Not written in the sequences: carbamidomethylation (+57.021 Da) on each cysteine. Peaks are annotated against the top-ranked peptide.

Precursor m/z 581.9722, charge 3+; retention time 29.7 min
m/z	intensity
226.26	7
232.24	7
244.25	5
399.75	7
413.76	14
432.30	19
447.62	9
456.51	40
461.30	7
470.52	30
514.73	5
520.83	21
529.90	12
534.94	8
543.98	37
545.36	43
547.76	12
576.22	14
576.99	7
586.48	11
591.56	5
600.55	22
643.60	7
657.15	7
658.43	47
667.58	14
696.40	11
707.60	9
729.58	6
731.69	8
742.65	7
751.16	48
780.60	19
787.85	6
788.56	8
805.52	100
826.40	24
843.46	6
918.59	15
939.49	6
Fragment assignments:
- 232.24: y2 +GR
- 432.30: y4 +AE
- 545.36: y5 +L
- 658.43: y6 +L
- 805.52: y7 +F
- 918.59: y8 +L
- 643.60: y11^2 +DDH
- 707.60: y12^2 +K
- 751.16: y13^2 +S
- 244.25: b2 +DK
- 826.40: b7
- 413.76: b7^2
- 939.49: b8 +L
- 470.52: b8^2
- 543.98: b9^2 +F
- 600.55: b10^2 +L
- 657.15: b11^2 +L
- 226.26: b2-H2O
- 461.30: b8-H2O^2
- 534.94: b9-H2O^2
- 576.22: precursor-H2O^3
Top candidate: DKSKDDHLFLLAEGR (high)
Mods: none
Intensity explained: 69%
Observed mass: 1742.895 Da

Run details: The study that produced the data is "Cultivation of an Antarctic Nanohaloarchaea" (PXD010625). The sample: run type: fraction series; organism: Candidatus Nanohaloarchaeum antarcticus with Halorubrum lacusprofundi (enrichment co-culture); material: cells (whole cell protein extract); extract: SDS-PAGE gel slice, in-gel trypsin digest; fraction: gel slice below 52 kDa. Protease: trypsin. What were the spectra measured on? Orbitrap Fusion Lumos. Fragments were measured at unit resolution, so match them within 0.5 m/z.